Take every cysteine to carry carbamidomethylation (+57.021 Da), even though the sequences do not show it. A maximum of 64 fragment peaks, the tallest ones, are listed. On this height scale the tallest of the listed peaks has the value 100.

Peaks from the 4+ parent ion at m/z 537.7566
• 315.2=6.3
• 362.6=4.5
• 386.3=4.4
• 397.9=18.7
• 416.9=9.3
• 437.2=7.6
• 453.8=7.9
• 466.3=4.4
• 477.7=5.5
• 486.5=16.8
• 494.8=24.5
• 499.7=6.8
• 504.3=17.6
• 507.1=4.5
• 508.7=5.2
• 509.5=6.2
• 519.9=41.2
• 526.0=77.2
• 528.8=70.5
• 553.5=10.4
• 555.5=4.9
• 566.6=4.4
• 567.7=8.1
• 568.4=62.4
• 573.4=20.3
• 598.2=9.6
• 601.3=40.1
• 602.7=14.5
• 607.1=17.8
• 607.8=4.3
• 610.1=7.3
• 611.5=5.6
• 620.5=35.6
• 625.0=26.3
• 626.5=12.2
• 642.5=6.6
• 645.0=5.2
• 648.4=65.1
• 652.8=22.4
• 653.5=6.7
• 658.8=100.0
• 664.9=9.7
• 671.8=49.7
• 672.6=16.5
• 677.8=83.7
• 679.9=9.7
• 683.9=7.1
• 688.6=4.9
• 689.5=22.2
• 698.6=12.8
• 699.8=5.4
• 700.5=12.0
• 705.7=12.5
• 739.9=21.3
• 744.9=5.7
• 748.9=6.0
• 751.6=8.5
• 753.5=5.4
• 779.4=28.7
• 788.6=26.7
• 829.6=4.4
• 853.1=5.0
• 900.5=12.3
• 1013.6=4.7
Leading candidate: VGDGPFPTELFDEDGHHIR(+10) - very strong
Intensity explained: 28%
Cleavages seen: 10 of 18
Source protein: Adenylosuccinate synthetase (purA, P65884)
Measured neutral mass: 2146.997 Da
Labelled peaks:
• 315.2=6.3 = y5++
• 362.6=4.5 = none
• 386.3=4.4 = none
• 397.9=18.7 = none
• 416.9=9.3 = none
• 437.2=7.6 = y7++
• 453.8=7.9 = none
• 466.3=4.4 = none
• 477.7=5.5 = none
• 486.5=16.8 = none
• 494.8=24.5 = y8++
• 499.7=6.8 = none
• 504.3=17.6 = none
• 507.1=4.5 = none
• 508.7=5.2 = none
• 509.5=6.2 = none
• 519.9=41.2 = none
• 526.0=77.2 = y13+++
• 528.8=70.5 = none
• 553.5=10.4 = none
• 555.5=4.9 = none
• 566.6=4.4 = none
• 567.7=8.1 = none
• 568.4=62.4 = y9++
• 573.4=20.3 = b6
• 598.2=9.6 = none
• 601.3=40.1 = none
• 602.7=14.5 = none
• 607.1=17.8 = none
• 607.8=4.3 = none
• 610.1=7.3 = none
• 611.5=5.6 = none
• 620.5=35.6 = none
• 625.0=26.3 = y10++
• 626.5=12.2 = y16+++
• 642.5=6.6 = none
• 645.0=5.2 = none
• 648.4=65.1 = none
• 652.8=22.4 = none
• 653.5=6.7 = none
• 658.8=100.0 = none
• 664.9=9.7 = y17+++
• 671.8=49.7 = none
• 672.6=16.5 = none
• 677.8=83.7 = none
• 679.9=9.7 = none
• 683.9=7.1 = none
• 688.6=4.9 = none
• 689.5=22.2 = y11++
• 698.6=12.8 = none
• 699.8=5.4 = none
• 700.5=12.0 = none
• 705.7=12.5 = none
• 739.9=21.3 = y12++
• 744.9=5.7 = none
• 748.9=6.0 = none
• 751.6=8.5 = b14-H2O++
• 753.5=5.4 = none
• 779.4=28.7 = none
• 788.6=26.7 = y13++
• 829.6=4.4 = none
• 853.1=5.0 = none
• 900.5=12.3 = b9
• 1013.6=4.7 = b10

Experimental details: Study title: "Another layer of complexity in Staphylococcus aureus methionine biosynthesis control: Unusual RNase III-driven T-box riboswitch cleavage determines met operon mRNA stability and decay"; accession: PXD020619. The biological source of the sample is Staphylococcus aureus subsp. aureus str. Newman. Digestion enzyme: trypsin. Peptides were fragmented with CID. The fragment scans are low resolution (about ±0.5 m/z).